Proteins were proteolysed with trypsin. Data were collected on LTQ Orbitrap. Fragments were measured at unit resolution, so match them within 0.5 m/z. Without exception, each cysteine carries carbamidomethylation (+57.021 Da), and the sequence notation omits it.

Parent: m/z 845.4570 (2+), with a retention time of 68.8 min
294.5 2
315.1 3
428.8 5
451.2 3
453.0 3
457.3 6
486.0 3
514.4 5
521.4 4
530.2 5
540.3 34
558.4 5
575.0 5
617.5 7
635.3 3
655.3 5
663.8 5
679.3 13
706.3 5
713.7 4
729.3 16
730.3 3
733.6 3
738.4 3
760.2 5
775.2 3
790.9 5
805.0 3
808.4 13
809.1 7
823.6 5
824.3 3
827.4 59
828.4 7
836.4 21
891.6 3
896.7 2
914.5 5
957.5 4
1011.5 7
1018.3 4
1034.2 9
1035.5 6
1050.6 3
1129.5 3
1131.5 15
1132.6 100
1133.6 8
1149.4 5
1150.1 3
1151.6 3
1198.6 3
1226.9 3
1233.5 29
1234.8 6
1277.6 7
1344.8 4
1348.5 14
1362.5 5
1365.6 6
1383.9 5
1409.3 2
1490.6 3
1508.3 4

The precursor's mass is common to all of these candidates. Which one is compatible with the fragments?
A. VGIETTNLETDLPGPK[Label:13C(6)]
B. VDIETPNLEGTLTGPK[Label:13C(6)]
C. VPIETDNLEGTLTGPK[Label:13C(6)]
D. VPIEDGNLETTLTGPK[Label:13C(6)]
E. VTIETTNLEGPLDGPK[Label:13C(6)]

Answer: B (VDIETPNLEGTLTGPK[Label:13C(6)]). Matched ions (b and y): 4 for A, 14 for B, 9 for C, 3 for D and 1 for E.

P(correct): 0.99
Fragment annotation:
b4+	457.3
y5+	521.4
a5+	530.2
b5-H2O+	540.3
y12++	617.5
b6+	655.3
y7+	679.3
y14-H2O++	729.3
y14++	738.4
y8+	808.4
parent-H2O++	836.4
b9+	1011.5
y10+	1035.5
b10-H2O+	1050.6
y11+	1132.6
y11+ isotope	1133.6
b11-H2O+	1151.6
y12+	1233.5
y13-H2O+	1344.8
b13-H2O+	1365.6